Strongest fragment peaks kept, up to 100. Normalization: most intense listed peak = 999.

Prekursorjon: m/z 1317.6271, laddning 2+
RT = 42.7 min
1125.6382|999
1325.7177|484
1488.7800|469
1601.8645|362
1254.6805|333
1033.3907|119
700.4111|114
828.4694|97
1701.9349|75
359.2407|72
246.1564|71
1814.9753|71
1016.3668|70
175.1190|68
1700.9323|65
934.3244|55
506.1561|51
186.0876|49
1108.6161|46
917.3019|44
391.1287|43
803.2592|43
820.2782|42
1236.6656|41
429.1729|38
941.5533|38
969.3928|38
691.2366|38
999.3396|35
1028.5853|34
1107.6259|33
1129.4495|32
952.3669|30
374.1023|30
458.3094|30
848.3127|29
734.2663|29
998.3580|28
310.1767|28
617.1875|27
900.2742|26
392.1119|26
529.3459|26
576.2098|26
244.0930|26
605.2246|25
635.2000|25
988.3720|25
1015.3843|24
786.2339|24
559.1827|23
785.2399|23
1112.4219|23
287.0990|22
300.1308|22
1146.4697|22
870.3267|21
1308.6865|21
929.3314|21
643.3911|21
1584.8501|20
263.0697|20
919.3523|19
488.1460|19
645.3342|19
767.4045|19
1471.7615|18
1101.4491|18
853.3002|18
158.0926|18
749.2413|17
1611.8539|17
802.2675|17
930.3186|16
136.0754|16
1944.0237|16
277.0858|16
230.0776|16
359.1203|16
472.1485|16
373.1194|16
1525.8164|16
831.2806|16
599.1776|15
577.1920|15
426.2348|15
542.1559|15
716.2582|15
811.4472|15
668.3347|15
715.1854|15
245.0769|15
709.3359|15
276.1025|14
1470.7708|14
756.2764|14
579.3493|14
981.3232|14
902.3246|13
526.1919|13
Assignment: NANEM(+15.99)DENVLYAEPSLQGNAVIAR, 0.99
Modifications: oxidation on M5
Theoretical neutral mass: 2633.2391 Da
Share of listed intensity explained: 85%
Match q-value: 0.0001
Stretches of unproven order: N1-A2
Identified fragments: [(1125.6382, "y11"), (1325.7177, "y13"), (1488.7800, "y14"), (1601.8645, "y15"), (1254.6805, "y12"), (1033.3907, "b9"), (700.4111, "y7"), (828.4694, "y8"), (1701.9349, "y16 isotope"), (359.2407, "y3"), (246.1564, "y2"), (1814.9753, "y17"), (1016.3668, "b9-NH3"), (175.1190, "y1"), (1700.9323, "y16"), (934.3244, "b8"), (506.1561, "NEM(+15.99)D internal"), (186.0876, "b2"), (1108.6161, "y11-NH3"), (917.3019, "b8-NH3"), (391.1287, "NEM(+15.99) internal"), (803.2592, "b7-NH3"), (820.2782, "b7"), (1236.6656, "y12-H2O"), (429.1729, "b4"), (941.5533, "y9"), (969.3928, "b9-CH4SO"), (691.2366, "b6"), (1028.5853, "y10"), (1107.6259, "y11-H2O"), (1129.4495, "b10-NH3"), (374.1023, "EM(+15.99)D-H2O internal"), (458.3094, "y4"), (392.1119, "EM(+15.99)D internal"), (529.3459, "y5"), (576.2098, "b5"), (244.0930, "NE internal"), (1015.3843, "b9-H2O"), (559.1827, "b5-NH3"), (300.1308, "b3"), (1146.4697, "b10"), (870.3267, "b8-CH4SO"), (1308.6865, "y13-NH3"), (643.3911, "y6"), (1584.8501, "y15-NH3"), (263.0697, "M(+15.99)D internal"), (1471.7615, "y14-NH3"), (158.0926, "a2"), (802.2675, "b7-H2O"), (136.0754, "Imm-Y"), (1944.0237, "y18"), (277.0858, "EM(+15.99) internal"), (359.1203, "DEN internal"), (373.1194, "NEM(+15.99)-H2O internal"), (426.2348, "PSLQ internal"), (811.4472, "y8-NH3"), (245.0769, "DE internal"), (1470.7708, "y14-H2O"), (756.2764, "b7-CH4SO")]

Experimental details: The sample was taken from Prevotella intermedia ATCC 25611 = DSM 20706. Conditions of this sample: strain: ATCC 25611. Digested with trypsin. Data acquired on Orbitrap Fusion Lumos.